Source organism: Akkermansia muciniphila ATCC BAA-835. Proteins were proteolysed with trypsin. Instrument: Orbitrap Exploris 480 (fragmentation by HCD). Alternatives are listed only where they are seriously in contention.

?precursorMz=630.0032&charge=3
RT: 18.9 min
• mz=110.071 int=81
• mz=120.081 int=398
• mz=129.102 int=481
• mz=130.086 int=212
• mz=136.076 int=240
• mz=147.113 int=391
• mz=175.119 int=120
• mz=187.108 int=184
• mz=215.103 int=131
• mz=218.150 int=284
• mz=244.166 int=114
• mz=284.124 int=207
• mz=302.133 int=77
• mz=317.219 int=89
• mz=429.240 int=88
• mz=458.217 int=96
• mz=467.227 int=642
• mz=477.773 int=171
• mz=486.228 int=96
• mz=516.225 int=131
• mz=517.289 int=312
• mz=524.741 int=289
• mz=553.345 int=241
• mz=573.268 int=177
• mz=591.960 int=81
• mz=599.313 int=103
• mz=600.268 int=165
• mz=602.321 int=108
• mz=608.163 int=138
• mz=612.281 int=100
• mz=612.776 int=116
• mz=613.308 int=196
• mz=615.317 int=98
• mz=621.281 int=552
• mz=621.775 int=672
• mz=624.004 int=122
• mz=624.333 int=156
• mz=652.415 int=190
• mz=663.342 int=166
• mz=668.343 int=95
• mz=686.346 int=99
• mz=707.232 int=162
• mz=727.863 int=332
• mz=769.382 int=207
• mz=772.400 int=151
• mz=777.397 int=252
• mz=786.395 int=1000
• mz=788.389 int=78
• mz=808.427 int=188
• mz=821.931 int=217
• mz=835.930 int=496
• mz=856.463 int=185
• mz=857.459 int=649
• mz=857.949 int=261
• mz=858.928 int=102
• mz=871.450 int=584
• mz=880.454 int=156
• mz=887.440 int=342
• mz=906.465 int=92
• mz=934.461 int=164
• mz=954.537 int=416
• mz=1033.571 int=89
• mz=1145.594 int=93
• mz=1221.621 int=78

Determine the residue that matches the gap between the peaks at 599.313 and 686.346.
Observed 87.033, residue mass 87.032, matched to serine (S).

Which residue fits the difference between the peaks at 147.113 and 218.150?
Observed 71.037, residue mass 71.037, matched to alanine (A).

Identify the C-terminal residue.
It is lysine (K).

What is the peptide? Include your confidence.
REEALSTFPGRTPEVAK
Estimated confidence: 99%

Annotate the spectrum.
786.395,b14(2+)
871.450,b16(2+)
835.930,b15(2+)
129.102,y1-H2O
954.537,y9
120.081,F immonium
147.113,y1
218.150,y2
777.397,b14-H2O(2+)
130.086,y1-NH3
769.382,b7-H2O
477.773,y9(2+)
934.461,b8
624.333,p-NH3(3+)
624.004,p-H2O(3+)
599.313,b5
686.346,b6
486.228,b4
668.343,b6-H2O
906.465,a8
317.219,y3

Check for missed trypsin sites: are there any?
Yes, 2: after R1 and R11.

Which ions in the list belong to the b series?
b4, b5, b6, b8, b14, b15 and b16.

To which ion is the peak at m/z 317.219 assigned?
The ion y3 accounts for m/z 317.219: the last 3 residues (VAK), charge 1+.

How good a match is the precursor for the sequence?
The calculated m/z equals 630.0023; accordingly, the error equals +1.5 ppm.